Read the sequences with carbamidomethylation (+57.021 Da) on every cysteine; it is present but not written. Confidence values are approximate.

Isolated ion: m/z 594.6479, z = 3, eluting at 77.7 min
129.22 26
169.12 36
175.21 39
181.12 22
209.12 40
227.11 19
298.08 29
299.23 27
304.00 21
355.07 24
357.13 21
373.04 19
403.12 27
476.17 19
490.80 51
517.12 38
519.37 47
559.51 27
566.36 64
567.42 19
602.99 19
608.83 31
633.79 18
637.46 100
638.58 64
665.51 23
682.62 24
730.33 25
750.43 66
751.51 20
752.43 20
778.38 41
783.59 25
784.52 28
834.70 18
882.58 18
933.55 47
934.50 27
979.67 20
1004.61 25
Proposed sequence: VKPCDYVAVLAYVER
Certainty: 99%
Modifications: only the fixed ones
Calculated mass: 1780.9182 Da
Mass error: +2.1 ppm
Intensity explained: 39%
Bonds covered: 6 of 14
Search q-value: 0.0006
Measured neutral mass: 1780.922 Da
Marked peaks:
175.21 y1
517.12 b9(2+)
566.36 y4
567.42 y4 isotope
608.83 b11(2+)
637.46 y5
750.43 y6
751.51 y6 isotope
778.38 y13(2+)
933.55 b8
934.50 b8 isotope

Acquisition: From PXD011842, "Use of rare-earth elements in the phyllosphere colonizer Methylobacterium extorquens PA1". Source species: Methylorubrum extorquens PA1. The proteins underwent trypsin digestion. Setup: Orbitrap Fusion, HCD. Expect fragment mass errors of up to 0.5 m/z.